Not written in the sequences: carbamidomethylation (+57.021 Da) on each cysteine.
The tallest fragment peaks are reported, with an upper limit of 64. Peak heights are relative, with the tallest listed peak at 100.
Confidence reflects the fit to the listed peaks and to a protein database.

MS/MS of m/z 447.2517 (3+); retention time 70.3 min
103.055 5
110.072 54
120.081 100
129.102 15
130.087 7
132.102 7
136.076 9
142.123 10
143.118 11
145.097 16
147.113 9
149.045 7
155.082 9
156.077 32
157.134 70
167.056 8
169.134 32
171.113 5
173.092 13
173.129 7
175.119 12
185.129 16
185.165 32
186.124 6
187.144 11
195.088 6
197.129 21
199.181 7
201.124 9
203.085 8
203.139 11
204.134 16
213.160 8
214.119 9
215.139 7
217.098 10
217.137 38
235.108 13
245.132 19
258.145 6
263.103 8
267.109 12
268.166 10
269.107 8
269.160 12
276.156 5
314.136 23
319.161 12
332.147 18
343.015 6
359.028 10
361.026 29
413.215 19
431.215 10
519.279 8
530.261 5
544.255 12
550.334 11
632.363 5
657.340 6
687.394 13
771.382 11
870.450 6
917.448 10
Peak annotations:
* 110.07 = Imm-H
* 129.10 = y1-H2O
* 130.09 = y1-NH3
* 147.11 = y1
* 157.13 = a2
* 185.13 = b2
* 258.15 = y2-H2O
* 276.16 = y2
* 413.22 = y3
* 544.26 = y4
* 657.34 = y5
* 771.38 = y6
* 870.45 = y7
Shortlist:
1. AILTAVNIMHEK (firm)
PTMs: none | Chemical formula: C59H102N16O17S | Calculated monoisotopic mass: 1338.7330 Da | Matched intensity: 25% | Bond coverage: 8 of 11 | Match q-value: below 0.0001 | Observed mass: 1338.733 Da

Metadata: Species sampled: Staphylococcus aureus. Cleaved with trypsin. Spectra were acquired on Q Exactive HF.